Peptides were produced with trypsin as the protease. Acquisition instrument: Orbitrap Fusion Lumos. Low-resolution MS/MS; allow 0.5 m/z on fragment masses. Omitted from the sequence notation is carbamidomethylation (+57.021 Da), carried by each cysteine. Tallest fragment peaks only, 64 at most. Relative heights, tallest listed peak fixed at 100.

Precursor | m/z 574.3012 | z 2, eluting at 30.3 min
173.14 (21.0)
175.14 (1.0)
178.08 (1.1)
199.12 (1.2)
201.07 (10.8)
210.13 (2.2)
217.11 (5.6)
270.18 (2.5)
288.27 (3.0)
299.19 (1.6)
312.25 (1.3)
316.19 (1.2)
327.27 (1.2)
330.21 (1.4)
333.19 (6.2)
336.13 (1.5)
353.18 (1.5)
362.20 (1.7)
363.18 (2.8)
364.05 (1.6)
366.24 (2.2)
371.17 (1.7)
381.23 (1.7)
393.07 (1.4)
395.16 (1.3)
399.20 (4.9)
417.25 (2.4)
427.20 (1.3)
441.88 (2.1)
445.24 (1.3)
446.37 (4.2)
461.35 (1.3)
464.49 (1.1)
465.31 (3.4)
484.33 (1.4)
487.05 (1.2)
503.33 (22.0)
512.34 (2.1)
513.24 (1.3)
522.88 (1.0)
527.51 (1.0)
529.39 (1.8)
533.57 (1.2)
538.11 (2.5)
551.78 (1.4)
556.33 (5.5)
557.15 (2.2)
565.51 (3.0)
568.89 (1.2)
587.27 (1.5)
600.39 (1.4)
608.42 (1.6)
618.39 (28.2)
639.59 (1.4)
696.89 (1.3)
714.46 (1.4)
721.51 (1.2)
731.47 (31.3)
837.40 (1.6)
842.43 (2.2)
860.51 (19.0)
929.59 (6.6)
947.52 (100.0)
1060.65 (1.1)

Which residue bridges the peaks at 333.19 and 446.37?
The spacing of 113.18 matches leucine or isoleucine (L/I), whose residue mass is 113.08.

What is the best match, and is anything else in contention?
1. SLSELDGIGTR (prob. 0.99)

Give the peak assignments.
{"173.14": "a2", "201.07": "b2", "270.18": "b3-H2O", "288.27": "b3", "333.19": "y3", "366.24": "y7++", "399.20": "b4-H2O", "417.25": "b4", "446.37": "y4", "465.31": "y9-H2O++", "503.33": "y5", "512.34": "b5-H2O", "565.51": "p-H2O++", "618.39": "y6", "731.47": "y7", "842.43": "y8-H2O", "860.51": "y8", "929.59": "y9-H2O", "947.52": "y9"}

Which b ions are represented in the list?
b2, b3 and b4.

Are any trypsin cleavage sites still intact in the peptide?
No site was missed.